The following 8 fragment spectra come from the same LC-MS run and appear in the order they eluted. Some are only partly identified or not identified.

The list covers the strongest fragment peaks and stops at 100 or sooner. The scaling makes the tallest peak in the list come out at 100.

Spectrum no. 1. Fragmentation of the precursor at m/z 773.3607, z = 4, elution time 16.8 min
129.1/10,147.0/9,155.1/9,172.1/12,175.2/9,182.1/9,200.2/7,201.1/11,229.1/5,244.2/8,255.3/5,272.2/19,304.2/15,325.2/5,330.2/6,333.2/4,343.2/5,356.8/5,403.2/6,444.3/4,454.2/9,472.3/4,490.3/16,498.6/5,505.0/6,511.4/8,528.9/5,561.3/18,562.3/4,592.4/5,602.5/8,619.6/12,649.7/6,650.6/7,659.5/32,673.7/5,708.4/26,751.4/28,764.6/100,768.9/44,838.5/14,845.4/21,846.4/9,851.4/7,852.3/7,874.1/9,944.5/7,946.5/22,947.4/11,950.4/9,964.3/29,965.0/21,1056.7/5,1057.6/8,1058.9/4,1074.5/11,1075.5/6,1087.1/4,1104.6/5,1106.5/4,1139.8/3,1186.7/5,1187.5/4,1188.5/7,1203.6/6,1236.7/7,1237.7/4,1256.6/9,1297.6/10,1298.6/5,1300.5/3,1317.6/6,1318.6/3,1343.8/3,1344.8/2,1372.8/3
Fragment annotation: 175.2: y(1), 272.2: y(2), 403.2: y(3), 490.3: y(4), 561.3: y(5), 708.4: y(6), 845.4: y(7), 946.5: y(8), 1074.5: y(9), 1203.6: y(10), 602.5: y(10)^2+, 1317.6: y(11), 659.5: y(11)^2+, 201.1: b(3)^2+, 1187.5: b(10), 255.3: y(2)-NH3, 472.3: y(4)-H2O, 1057.6: y(9)-NH3, 852.3: b(7)-H2O, 1297.6: b(11)-H2O, 764.6: y(13)-H2O^2+ or b(13)-NH3^2+, 768.9: precursor-H2O^4+, 562.3: y(5) 13C, 846.4: y(7) 13C, 947.4: y(8) 13C, 1075.5: y(9) 13C, 1318.6: y(11) 13C
Best candidate: DERQEDPYGPQTKEVNEQTHFASMPR as its M+1 isotope
How sure: 90%
Calculated monoisotopic mass: 3088.3945 Da
Explained intensity: 53%
Bonds covered: 13 of 25
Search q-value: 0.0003
Organism: Homo sapiens
Order not fixed by the main ion series: D1-R3, Q4-P10, Q11-V15

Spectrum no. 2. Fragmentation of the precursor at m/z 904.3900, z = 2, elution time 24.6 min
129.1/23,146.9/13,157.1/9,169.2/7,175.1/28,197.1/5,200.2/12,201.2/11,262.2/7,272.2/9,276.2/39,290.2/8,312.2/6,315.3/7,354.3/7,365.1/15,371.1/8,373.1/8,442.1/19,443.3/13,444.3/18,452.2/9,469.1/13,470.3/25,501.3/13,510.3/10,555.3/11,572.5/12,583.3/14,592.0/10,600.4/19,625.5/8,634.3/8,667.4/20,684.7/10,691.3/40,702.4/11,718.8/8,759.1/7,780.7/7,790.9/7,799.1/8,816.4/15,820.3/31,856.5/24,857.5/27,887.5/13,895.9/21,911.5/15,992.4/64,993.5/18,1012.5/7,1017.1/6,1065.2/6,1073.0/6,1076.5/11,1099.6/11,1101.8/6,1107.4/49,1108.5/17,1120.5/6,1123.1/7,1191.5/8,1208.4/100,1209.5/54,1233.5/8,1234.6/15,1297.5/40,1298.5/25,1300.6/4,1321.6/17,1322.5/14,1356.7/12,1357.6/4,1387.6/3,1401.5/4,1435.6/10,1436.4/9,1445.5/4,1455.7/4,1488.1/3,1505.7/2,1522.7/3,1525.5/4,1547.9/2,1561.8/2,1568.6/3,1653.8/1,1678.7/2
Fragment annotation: 175.1: y(1), 262.2: y(2), 365.1: y(3), 691.3: y(6), 820.3: y(7), 992.4: y(9), 1107.4: y(10), 1208.4: y(11), 1321.6: y(12), 1435.6: y(13), 718.8: y(13)^2+, 1522.7: y(14), 157.1: b(2), 373.1: b(4), 600.4: b(6), 816.4: b(8), 1191.5: y(11)-NH3, 1505.7: y(14)-NH3, 470.3: b(5)-NH3, 583.3: b(6)-NH3, 1297.5: b(13)-H2O, 129.1: a(2), 993.5: y(9) 13C, 1108.5: y(10) 13C, 1209.5: y(11) 13C, 1322.5: y(12) 13C, 1436.4: y(13) 13C
Best candidate: VGESNLTN[+0.9840]GDEPTQCSR
How sure: 90%
Organism: Homo sapiens

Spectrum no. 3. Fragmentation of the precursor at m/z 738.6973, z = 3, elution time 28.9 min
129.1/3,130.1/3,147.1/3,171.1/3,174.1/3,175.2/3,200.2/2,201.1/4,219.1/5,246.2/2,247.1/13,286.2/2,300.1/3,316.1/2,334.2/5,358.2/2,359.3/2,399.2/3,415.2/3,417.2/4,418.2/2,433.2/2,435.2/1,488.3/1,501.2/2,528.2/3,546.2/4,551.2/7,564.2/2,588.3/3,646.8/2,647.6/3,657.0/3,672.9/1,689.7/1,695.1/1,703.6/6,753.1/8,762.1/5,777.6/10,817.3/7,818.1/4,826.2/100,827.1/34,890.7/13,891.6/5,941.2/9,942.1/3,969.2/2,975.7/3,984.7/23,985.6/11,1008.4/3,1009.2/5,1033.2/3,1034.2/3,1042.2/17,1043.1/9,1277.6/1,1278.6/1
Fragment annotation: 147.1: y(1), 246.2: y(2), 359.3: y(3), 488.3: y(4), 647.6: y(10)^2+, 777.6: y(12)^2+, 826.2: y(13)^2+, 890.7: y(14)^2+, 941.2: y(15)^2+, 984.7: y(16)^2+, 1042.2: y(17)^2+, 247.1: b(2), 334.2: b(3), 435.2: b(4), 564.2: b(5), 1008.4: b(9), 129.1: y(1)-H2O, 130.1: y(1)-NH3, 417.2: b(4)-H2O, 546.2: b(5)-H2O, 219.1: a(2)
Best candidate: MDSTEPPYSQKR[+14.0157]YEEIVK
How sure: 50%
Runners-up: MDSTEPPYSQK[+14.0157]RYEEIVK (30%)
Too few site-determining ions to place the modification firmly.

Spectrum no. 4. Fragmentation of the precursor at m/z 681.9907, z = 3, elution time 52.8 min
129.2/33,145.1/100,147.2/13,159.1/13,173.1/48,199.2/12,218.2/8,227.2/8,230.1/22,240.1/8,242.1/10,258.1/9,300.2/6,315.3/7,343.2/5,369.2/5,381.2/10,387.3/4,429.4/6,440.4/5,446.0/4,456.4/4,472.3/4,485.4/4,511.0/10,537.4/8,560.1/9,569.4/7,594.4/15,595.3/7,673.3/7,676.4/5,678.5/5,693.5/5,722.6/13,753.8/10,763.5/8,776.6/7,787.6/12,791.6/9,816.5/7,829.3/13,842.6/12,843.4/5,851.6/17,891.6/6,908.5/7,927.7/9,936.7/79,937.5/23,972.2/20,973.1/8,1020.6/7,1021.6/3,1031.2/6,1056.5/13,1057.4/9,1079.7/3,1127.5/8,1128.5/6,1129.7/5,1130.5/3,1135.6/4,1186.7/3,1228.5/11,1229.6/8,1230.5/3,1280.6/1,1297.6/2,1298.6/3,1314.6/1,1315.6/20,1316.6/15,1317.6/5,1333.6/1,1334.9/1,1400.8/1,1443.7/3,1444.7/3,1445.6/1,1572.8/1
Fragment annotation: 147.2: y(1), 218.2: y(2), 381.2: y(3), 1228.5: y(11), 1315.6: y(12), 1572.8: y(14), 851.6: y(15)^2+, 936.7: y(17)^2+, 972.2: y(18)^2+, 173.1: b(2), 230.1: b(3), 343.2: b(4), 472.3: b(5), 816.5: b(8), 537.4: b(11)^2+, 129.2: y(1)-H2O, 1297.6: y(12)-H2O, 1298.6: y(12)-NH3, 842.6: y(15)-H2O^2+, 927.7: y(17)-H2O^2+, 1056.5: b(11)-NH3, 145.1: a(2), 722.6: y(13)^2+ or b(14)-H2O^2+, 1057.4: b(11)-NH3 13C, 1229.6: y(11) 13C, 1316.6: y(12) 13C
Best candidate: TAGLEEKST[-18.0106]ACQM[+15.9949]LVCYAK
How sure: 25%

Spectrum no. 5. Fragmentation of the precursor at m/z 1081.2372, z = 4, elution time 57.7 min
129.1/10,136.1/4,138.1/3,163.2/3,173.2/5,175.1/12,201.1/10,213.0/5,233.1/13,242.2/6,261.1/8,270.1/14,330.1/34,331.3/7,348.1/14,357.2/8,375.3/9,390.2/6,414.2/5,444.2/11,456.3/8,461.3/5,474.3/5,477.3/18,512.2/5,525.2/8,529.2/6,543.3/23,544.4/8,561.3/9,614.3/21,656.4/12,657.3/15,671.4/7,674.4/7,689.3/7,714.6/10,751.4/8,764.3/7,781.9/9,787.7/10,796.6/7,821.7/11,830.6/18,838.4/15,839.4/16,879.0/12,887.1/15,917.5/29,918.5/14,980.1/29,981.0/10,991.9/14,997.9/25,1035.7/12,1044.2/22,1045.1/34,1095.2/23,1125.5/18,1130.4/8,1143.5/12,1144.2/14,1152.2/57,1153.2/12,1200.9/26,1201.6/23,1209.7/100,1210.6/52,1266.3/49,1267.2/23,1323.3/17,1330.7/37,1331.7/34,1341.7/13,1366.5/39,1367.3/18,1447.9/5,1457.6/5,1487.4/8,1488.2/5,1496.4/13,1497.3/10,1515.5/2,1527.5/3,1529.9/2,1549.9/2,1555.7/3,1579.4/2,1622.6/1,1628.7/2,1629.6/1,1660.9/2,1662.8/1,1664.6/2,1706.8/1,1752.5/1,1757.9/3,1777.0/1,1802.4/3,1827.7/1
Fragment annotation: 390.2: y(3), 477.3: y(4), 614.3: y(5), 751.4: y(6), 838.4: y(7), 1125.5: y(10), 1341.7: y(12), 671.4: y(12)^2+, 764.3: y(14)^2+, 1628.7: y(15), 879.0: y(16)^2+, 980.1: y(18)^2+, 1095.2: y(20)^2+, 1152.2: y(21)^2+, 1209.7: y(22)^2+, 1266.3: y(23)^2+, 1366.5: y(25)^2+, 1447.9: y(26)^2+, 1496.4: y(27)^2+, 997.9: y(27)^3+, 375.3: b(4), 561.3: b(6), 674.4: b(7), 917.5: b(9), 1330.7: b(13), 714.6: b(14)^2+, 839.4: b(16)^2+, 1487.4: y(27)-H2O^2+, 270.1: b(3)-H2O, 357.2: b(4)-H2O, 444.2: b(5)-H2O, 543.3: b(6)-H2O, 656.4: b(7)-H2O, 1660.9: b(16)-NH3, 175.1: b(2) or y(1), 136.1: imm Y, 544.4: b(6)-H2O 13C, 918.5: b(9) 13C, 1331.7: b(13) 13C, 1629.6: y(15) 13C
Best candidate: SSISSVLKDPDSNPYSLLDNTESDQTADTDASESHHSTNR as its M+1 isotope
How sure: 80%
Runners-up: SSISSVLKDPDSNPYSLLDN[+0.9840]TESDQTADTDASESHHSTNR (5%)
Organism: Homo sapiens

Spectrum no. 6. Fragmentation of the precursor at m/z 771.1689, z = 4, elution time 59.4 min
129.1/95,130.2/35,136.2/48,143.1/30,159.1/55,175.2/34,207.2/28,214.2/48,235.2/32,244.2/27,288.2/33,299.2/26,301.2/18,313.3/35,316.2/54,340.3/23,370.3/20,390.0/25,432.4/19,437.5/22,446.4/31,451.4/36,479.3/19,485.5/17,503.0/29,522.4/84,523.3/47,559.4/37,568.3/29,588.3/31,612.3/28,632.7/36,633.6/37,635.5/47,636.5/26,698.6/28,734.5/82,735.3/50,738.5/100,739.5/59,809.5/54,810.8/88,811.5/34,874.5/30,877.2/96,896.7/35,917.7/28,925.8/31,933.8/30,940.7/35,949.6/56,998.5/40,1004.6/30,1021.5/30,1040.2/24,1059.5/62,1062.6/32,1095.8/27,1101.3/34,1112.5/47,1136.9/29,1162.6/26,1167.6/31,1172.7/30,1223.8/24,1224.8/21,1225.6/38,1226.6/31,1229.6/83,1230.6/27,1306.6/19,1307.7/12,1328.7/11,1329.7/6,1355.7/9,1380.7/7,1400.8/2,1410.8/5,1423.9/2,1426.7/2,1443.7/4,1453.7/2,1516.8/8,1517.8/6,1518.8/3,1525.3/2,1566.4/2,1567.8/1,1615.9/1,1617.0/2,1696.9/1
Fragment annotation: 175.2: y(1), 288.2: y(2), 451.4: y(3), 522.4: y(4), 635.5: y(5), 738.5: y(6), 809.5: y(7), 1167.6: y(11), 1516.8: y(14), 1615.9: y(15), 877.2: y(16)^2+, 925.8: y(17)^2+, 1095.8: y(20)^2+, 214.2: b(4)^2+, 390.0: b(7)^2+, 446.4: b(8)^2+, 1004.6: b(9), 503.0: b(9)^2+, 559.4: b(10)^2+, 568.3: b(15)^3+, 1101.3: b(20)^2+, 734.5: b(20)^3+, 1136.9: b(21)^2+, 1223.8: b(23)^2+, 437.5: b(8)-H2O^2+, 136.2: imm Y, 636.5: y(5) 13C, 739.5: y(6) 13C, 1517.8: y(14) 13C
Best candidate: SNKPIHTIILNPHVHLVGDDAACIAYIR as its M+1 isotope
How sure: 90%
Organism: Homo sapiens

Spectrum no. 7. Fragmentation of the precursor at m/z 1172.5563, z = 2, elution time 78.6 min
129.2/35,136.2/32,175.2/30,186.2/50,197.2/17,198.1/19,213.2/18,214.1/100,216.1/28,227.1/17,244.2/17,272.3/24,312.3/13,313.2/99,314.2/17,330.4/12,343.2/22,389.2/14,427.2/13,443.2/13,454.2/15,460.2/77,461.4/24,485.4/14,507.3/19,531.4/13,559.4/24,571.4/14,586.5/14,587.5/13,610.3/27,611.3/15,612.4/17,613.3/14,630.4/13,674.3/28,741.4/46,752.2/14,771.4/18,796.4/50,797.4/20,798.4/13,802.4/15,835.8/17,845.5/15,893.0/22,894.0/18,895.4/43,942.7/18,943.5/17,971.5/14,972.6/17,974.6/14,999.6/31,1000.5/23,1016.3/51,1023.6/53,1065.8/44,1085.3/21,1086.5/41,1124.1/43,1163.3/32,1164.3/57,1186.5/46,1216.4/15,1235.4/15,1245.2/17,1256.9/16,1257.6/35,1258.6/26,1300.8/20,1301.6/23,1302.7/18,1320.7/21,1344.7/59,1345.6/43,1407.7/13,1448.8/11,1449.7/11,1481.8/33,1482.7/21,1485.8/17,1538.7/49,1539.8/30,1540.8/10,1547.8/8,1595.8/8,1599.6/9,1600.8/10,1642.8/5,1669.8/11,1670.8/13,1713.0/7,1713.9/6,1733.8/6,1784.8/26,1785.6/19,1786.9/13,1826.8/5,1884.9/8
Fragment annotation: 175.2: y(1), 507.3: y(4), 610.3: y(5), 796.4: y(7), 895.4: y(8), 1023.6: y(9), 1186.5: y(10), 1257.6: y(11), 1344.7: y(12), 1481.8: y(13), 741.4: y(13)^2+, 1538.7: y(14), 1669.8: y(15), 1784.8: y(16), 893.0: y(16)^2+, 942.7: y(17)^2+, 1016.3: y(18)^2+, 1065.8: y(19)^2+, 214.1: b(2), 313.2: b(3), 460.2: b(4), 559.4: b(5), 674.3: b(6), 999.6: b(9), 1086.5: b(10), 1320.7: b(12), 1448.8: b(13), 1547.8: b(14), 1733.8: b(16), 197.2: b(2)-NH3, 443.2: b(4)-NH3, 845.5: b(8)-NH3, 186.2: a(2), 531.4: a(5), 971.5: a(9), 1163.3: precursor-H2O^2+, 136.2: imm Y, 461.4: b(4) 13C, 797.4: y(7) 13C, 1000.5: b(9) 13C, 1258.6: y(11) 13C, 1345.6: y(12) 13C, 1449.7: b(13) 13C, 1482.7: y(13) 13C, 1539.8: y(14) 13C, 1670.8: y(15) 13C, 1785.6: y(16) 13C
Best candidate: NVVFVDMGHSAYQVSVCAFNR as its M+1 isotope
How sure: 90%
Organism: Homo sapiens

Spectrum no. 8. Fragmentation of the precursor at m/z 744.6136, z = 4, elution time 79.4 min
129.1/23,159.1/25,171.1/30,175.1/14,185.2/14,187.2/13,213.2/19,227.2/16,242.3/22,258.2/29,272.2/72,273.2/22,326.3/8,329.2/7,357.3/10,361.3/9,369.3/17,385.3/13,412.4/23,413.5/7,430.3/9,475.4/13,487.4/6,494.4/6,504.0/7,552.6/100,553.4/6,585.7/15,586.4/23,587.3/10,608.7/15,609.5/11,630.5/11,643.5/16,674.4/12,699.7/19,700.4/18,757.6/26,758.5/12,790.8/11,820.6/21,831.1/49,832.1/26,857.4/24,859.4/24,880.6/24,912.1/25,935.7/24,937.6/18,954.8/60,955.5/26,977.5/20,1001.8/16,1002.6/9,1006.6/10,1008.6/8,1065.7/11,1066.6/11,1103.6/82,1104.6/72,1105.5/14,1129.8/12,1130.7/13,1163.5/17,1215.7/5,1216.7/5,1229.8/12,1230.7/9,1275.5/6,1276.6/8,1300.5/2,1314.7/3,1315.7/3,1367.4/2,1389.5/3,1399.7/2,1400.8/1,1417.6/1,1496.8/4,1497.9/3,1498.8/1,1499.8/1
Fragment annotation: 175.1: y(1), 430.3: y(3), 757.6: y(12)^2+, 831.1: y(13)^2+, 880.6: y(14)^2+, 1001.8: y(16)^2+, 1065.7: y(17)^2+, 1229.8: y(20)^2+, 912.1: y(22)^3+, 935.7: y(23)^3+, 954.8: y(24)^3+, 171.1: b(2), 242.3: b(3), 487.4: b(9)^2+, 608.7: b(11)^2+, 1314.7: b(12), 955.5: b(9)-H2O, 412.4: y(6)^2+ or y(3)-H2O, 643.5: y(10)^2+ or y(5)-NH3, 1315.7: b(12) 13C
Best candidate: LGAFQAQEKELVFDIDMTDYDDVRR as its M+1 isotope
How sure: 99%
Calculated monoisotopic mass: 2973.4178 Da
Explained intensity: 29%
Bonds covered: 11 of 24
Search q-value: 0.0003
Organism: Homo sapiens
Order not fixed by the main ion series: F4-Q5, A6-E8, E10-L11, D14-D22, V23-R24

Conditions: Material from Homo sapiens was analysed. Sample conditions: strain: HEK; material: cell lysate; extract: GFP-Trap immunoprecipitation, on-bead trypsin/LysC digest; time: 2 days after transfection. Digestion: trypsin. For these measurements the instrument was Orbitrap Fusion and fragmentation was done by HCD. Low-resolution MS/MS; allow 0.5 m/z on fragment masses.